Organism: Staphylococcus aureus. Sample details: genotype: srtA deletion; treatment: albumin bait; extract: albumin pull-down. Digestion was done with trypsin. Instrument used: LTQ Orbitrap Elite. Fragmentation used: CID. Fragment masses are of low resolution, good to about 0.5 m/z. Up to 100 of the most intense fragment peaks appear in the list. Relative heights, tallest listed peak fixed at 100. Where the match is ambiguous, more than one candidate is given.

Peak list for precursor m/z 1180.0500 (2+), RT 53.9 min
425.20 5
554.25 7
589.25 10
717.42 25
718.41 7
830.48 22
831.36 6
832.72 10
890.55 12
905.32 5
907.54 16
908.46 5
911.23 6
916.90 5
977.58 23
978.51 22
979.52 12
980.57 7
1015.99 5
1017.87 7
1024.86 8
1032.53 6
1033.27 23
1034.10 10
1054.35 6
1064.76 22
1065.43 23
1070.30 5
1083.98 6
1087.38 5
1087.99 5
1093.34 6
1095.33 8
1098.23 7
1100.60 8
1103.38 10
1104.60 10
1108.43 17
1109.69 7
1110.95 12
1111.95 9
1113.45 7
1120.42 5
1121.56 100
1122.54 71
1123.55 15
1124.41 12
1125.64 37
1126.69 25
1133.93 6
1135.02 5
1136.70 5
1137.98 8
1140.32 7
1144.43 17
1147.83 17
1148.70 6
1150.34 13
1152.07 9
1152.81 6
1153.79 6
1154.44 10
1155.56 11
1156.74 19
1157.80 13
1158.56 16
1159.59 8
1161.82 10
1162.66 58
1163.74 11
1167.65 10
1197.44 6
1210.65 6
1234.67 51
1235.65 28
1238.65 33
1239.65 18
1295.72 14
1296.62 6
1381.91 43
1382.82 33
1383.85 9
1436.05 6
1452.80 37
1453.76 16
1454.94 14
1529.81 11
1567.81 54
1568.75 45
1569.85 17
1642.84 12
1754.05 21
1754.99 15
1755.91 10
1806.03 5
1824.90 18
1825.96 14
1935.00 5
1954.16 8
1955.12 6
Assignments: 425.20 = y3 +YSR; 554.25 = y4 +E; 717.42 = y5 +Y; 830.48 = y6 +L; 977.58 = y7 +F; 1121.56 = y9 +GS; 1234.67 = y10 +L; 1381.91 = y11 +F; 1452.80 = y12 +A; 1567.81 = y13 +D; 1754.05 = y14 +K[Carboxymethyl]; 1824.90 = y15 +A; 1954.16 = y16 +E; 907.54 = b7; 978.51 = b8 +A; 1125.64 = b9 +F; 1238.65 = b10 +L; 1295.72 = b11 +G; 1529.81 = b13 +SF; 1642.84 = b14 +L; 1806.03 = b15 +Y; 1935.00 = b16 +E; 1104.60 = y9-17; 1032.53 = y17-18^2; 589.25 = b5-17; 890.55 = b7-17; 1210.65 = a10; 718.41 = y5 13C; 831.36 = y6 13C; 908.46 = b7 13C; 979.52 = b8 13C; 1122.54 = y9 13C; 1126.69 = b9 13C; 1235.65 = y10 13C; 1239.65 = b10 13C; 1296.62 = b11 13C; 1382.82 = y11 13C; 1453.76 = y12 13C; 1568.75 = y13 13C; 1754.99 = y14 13C; 1825.96 = y15 13C; 1955.12 = y16 13C
Proposed peptides:
1) NYQEAK[Carboxymethyl]DAFLGSFLYEYSR (moderate)